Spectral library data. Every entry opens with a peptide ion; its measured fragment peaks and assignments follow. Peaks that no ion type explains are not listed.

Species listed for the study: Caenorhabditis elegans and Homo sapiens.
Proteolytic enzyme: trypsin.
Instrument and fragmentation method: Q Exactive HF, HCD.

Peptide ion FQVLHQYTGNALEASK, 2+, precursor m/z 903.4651
* 129.103(377) "y1-H2O"
* 130.086(152) "y1-NH3"
* 147.113(338) "y1"
* 185.129(85) "internal AL"
* 216.134(118) "y2-H2O"
* 228.134(86) "internal QV"
* 234.145(420) "y2"
* 251.151(138) "internal LH"
* 259.107(99) "b2-NH3"
* 266.124(148) "internal HQ"
* 276.134(999) "b2"
* 305.182(383) "y3"
* 375.202(534) "b3"
* 434.226(228) "y4"
* 547.305(122) "y5"
* 594.795(106) "b10(2+)"
* 597.350(111) "a5"
* 625.345(152) "b5"
* 630.315(272) "b11(2+)"
* 659.826(284) "y12(2+)"
* 753.407(202) "b6"
* 789.409(113) "y8"
* 890.464(170) "y9"
* 916.468(113) "b7"
* 1053.523(376) "y10"
* 1164.548(128) "y11-NH3"
* 1181.575(244) "y11"
* 1259.606(202) "b11"
* 1318.633(307) "y12"
* 1431.714(106) "y13"
* 1501.730(110) "b13"
Assignment confidence: confident

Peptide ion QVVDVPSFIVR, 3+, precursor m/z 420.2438
* 101.071(144) "a1"
* 120.081(999) "F immonium"
* 157.097(156) "internal PS-CO"
* 175.119(727) "y1"
* 185.092(163) "internal PS"
* 187.108(340) "internal VD-CO"
* 200.139(382) "a2"
* 210.124(231) "b2-H2O"
* 215.103(482) "internal VD"
* 228.135(260) "b2"
* 257.161(188) "y2-NH3"
* 274.188(502) "y2"
* 310.175(183) "b3-NH3"
* 359.715(170) "y6(2+)"
* 387.272(636) "y3"
* 424.219(807) "b4-H2O"
* 425.208(297) "b4-NH3"
* 442.232(400) "b4"
* 523.284(194) "b5-H2O"
* 534.341(575) "y4"
* 541.297(167) "b5"
* 621.373(853) "y5"
* 700.417(356) "y6-H2O"
* 718.425(273) "y6"
Assignment confidence: confident